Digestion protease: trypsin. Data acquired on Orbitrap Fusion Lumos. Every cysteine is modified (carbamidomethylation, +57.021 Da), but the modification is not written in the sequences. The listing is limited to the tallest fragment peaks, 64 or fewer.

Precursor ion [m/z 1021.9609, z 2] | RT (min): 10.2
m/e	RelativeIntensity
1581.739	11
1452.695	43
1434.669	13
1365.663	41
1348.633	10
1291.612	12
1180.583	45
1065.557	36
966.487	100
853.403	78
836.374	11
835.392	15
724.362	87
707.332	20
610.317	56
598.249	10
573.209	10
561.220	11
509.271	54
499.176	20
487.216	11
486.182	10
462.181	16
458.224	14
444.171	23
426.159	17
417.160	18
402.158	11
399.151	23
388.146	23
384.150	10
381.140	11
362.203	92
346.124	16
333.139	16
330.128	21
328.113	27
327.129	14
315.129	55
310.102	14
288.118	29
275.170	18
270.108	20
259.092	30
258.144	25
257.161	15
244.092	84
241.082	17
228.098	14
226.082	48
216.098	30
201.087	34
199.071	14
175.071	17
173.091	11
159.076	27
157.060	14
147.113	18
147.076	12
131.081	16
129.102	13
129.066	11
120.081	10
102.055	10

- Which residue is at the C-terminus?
  The residue is lysine (K).

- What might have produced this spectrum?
  SSSAEESGQDVLENTFSQK (99%)

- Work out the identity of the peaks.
  102.055 [imm. E]; 120.081 [imm. F]; 129.102 [y1-H2O]; 131.081 [internal-SA-CO]; 147.076 [a2]; 147.113 [y1]; 157.060 [b2-H2O]; 159.076 [internal-SA]; 173.091 [internal-AE-CO]; 175.071 [b2]; 201.087 [internal-AE]; 216.098 [internal-NT]; 241.082 [internal-EE-H2O]; 244.092 [b3-H2O]; 257.161 [y2-H2O]; 258.144 [y2-NH3]; 259.092 [internal-EE]; 270.108 [internal-SAE-H2O]; 275.170 [y2]; 288.118 [internal-SAE]; 315.129 [b4-H2O]; 328.113 [internal-EES-H2O]; 330.128 [internal-AEE]; 333.139 [b4]; 346.124 [internal-EES]; 362.203 [y3]; 388.146 [internal-SGQD]; 402.158 [internal-ESGQ]; 417.160 [internal-SAEE]; 444.171 [b5-H2O]; 458.224 [internal-LENT]; 462.181 [b5]; 509.271 [y4]; 573.209 [b6-H2O]; 610.317 [y5]; 707.332 [y6-NH3]; 724.362 [y6]; 835.392 [y7-H2O]; 836.374 [y7-NH3]; 853.403 [y7]; 966.487 [y8]; 1065.557 [y9]; 1180.583 [y10]; 1291.612 [y11-NH3]; 1348.633 [y12-NH3]; 1365.663 [y12]; 1452.695 [y13]; 1581.739 [y14]

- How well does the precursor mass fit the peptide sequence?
  A theoretical m/z of 1021.9611 puts the error at -0.2 ppm.